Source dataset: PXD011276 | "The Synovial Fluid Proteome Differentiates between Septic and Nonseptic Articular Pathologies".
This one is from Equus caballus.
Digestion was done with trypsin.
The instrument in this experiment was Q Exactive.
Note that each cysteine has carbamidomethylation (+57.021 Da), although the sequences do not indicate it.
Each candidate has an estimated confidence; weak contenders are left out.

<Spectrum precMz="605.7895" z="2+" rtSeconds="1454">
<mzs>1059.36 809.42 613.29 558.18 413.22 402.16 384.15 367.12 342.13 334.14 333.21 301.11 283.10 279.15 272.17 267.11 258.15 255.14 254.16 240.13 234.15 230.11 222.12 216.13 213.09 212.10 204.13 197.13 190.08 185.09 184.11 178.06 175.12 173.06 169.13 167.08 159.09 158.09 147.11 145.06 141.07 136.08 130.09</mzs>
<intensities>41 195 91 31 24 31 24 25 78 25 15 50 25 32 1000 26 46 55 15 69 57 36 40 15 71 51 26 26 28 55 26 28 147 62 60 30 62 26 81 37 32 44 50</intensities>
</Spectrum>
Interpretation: GDQTPVPEDPR, confident
Mods: none; Formula: C50H79N15O20; Monoisotopic mass: 1209.5626 Da; Bond coverage: 6 of 10; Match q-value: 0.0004; Protein match: Lactoperoxidase (PXDN, A0A9L0TF86); Residues: 429-439; Neutral mass: 1209.564 Da
Peak annotations: a2 (145.06), y1-NH3 (158.09), PV-CO internal (169.13), b2 (173.06), y1 (175.12), DP-CO internal (185.09), PV internal (197.13), QT-H2O internal (212.10), DP internal (213.09), QT internal (230.11), y2-H2O (254.16), y2-NH3 (255.14), y2 (272.17), b3-H2O (283.10), b3 (301.11), PED internal (342.13), b4-H2O (384.15), b4 (402.16), y5 (613.29), y7 (809.42)